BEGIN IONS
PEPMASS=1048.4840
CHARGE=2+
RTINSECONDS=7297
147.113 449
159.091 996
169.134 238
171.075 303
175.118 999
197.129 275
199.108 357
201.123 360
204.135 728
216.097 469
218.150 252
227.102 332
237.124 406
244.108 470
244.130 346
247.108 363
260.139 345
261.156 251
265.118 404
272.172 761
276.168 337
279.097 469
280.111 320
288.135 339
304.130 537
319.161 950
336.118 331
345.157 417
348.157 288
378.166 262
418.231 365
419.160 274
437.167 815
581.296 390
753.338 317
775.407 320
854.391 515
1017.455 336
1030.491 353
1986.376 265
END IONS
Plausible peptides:
1. GTYTWGVSGAVYTGDYVN(deam)GK | probable
Mods: deamidation on N18
Molecular formula: C95H134N22O32
Intensity explained: 48%
Backbone bonds with an ion: 8 of 19
From protein: Radial spoke protein 10 (RSP10, Q27YU4)
Species: Chlamydomonas reinhardtii
Measured neutral mass: 2094.953 Da
Order not shown by the fragments: G1-V11, G14-D15
Fragment ions: {"147.113": "y1", "204.135": "y2", "319.161": "y3", "418.231": "y4", "581.296": "y5", "753.338": "y7", "854.391": "y8", "1017.455": "y9", "304.130": "b3-H2O", "216.097": "internal-SGA", "244.130": "internal-GVS", "336.118": "internal-GDY", "345.157": "internal-TWG", "378.166": "internal-DYV", "437.167": "internal-YTGD", "159.091": "W immonium"}

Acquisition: Sample species: Chlamydomonas reinhardtii. The study characterises the ciliary glycocalyx of Chlamydomonas reinhardtii, whose main component is the mucin-like glycoprotein FMG1B, using cryo-EM, cryo-ET and proteomics, and compares wild type with fmg1b and fmg1a-fmg1b mutants. The runs deposited here are in-source CID LC-MS/MS analyses of isolated cilia from the wild-type strain, used to identify N-glycosites of FMG1B. Sample details: strain: M32; genotype: wild type; material: isolated cilia. The protease here was trypsin. These are HCD spectra acquired on Q Exactive HF.